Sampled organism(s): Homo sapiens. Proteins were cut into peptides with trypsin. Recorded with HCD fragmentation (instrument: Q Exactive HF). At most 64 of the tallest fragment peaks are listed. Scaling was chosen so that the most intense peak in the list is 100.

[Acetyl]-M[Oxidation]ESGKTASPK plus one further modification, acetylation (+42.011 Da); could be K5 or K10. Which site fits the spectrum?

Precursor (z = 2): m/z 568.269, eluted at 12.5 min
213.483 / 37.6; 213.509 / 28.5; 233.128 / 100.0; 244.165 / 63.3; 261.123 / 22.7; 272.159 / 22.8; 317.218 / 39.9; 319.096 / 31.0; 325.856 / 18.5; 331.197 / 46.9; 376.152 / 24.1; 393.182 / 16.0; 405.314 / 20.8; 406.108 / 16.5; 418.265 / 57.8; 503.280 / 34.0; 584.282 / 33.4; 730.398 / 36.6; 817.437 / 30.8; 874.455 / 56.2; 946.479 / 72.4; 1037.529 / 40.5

Take y2 at 244.165, y3 at 331.197 and y5 at 503.280: this evidence fits K5 and not K10. Answer: K5 ([Acetyl]-M[Oxidation]ESGK[Acetyl]TASPK).

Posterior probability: 99%
Ion assignments: 244.165 [y2], 331.197 [y3], 503.280 [y5], 730.398 [y7], 817.437 [y8], 946.479 [y9], 319.096 [b2]